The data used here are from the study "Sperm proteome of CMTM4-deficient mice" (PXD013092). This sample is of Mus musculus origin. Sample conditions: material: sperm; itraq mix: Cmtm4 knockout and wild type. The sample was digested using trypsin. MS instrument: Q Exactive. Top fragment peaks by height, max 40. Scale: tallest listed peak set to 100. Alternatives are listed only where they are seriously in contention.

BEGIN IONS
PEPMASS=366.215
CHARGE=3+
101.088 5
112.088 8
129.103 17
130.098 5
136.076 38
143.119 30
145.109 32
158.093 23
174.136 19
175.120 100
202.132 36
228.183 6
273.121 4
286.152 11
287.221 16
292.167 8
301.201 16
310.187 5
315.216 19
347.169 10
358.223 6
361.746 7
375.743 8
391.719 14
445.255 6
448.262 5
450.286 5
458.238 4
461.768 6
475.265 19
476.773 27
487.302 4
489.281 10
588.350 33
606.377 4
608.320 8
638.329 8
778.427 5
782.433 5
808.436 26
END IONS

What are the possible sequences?
  (itraq4)-GIYK(itraq4)GDR, secure

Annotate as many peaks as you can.
m/z 112.088: R-NH3 immonium
m/z 136.076: Y immonium
m/z 145.109: tag ion
m/z 158.093: y(1)-NH3
m/z 174.136: a(1)
m/z 175.120: y(1)
m/z 202.132: b(1)
m/z 273.121: y(2)-NH3
m/z 287.221: a(2)
m/z 310.187: y(4)(2+)
m/z 315.216: b(2)
m/z 347.169: y(3)
m/z 375.743: b(4)(2+)
m/z 391.719: y(5)(2+)
m/z 445.255: K(itraq4)GD internal
m/z 448.262: y(6)(2+)
m/z 450.286: a(3)
m/z 461.768: b(6)(2+)
m/z 606.377: IYK(itraq4)G internal
m/z 608.320: YK(itraq4)GD internal
m/z 782.433: y(5)